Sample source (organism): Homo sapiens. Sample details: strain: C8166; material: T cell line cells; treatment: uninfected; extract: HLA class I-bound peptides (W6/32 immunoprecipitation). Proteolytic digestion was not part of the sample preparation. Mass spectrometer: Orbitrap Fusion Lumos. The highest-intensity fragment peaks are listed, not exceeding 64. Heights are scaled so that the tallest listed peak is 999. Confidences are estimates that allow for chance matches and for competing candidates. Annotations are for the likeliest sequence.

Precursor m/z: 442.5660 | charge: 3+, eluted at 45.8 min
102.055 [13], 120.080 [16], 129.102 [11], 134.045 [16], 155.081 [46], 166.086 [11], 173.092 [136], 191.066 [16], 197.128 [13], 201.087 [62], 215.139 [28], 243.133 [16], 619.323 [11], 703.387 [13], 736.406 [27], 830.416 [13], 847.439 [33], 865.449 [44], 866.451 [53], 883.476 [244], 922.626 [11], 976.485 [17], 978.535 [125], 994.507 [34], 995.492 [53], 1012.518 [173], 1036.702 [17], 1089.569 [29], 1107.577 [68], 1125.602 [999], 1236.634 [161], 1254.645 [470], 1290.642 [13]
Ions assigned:
y1 166.086
y6 883.476
y7 1012.518
y8 1125.602
y9 1254.645
b2 201.087
y5-NH3 703.387
y6-NH3 866.451
y7-H2O 994.507
y7-NH3 995.492
y9-H2O 1236.634
a2 173.092
int(EI-CO) 215.139
int(EI) 243.133
imm. E 102.055
imm. F 120.080
Proposed peptide: AEIEYRERLF (firm)
Mods: none | Chemical formula: C60H92N16O18 | Precursor mass error: -1.0 ppm | Cleavages seen: 5 of 9 | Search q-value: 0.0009 | Source protein: Proton-coupled zinc antiporter SLC30A9, mitochondrial (SLC30A9, Q6PML9) | Protein positions: 197-206 | Neutral mass: 1324.676 Da | Stretches of unproven order: Y5-L9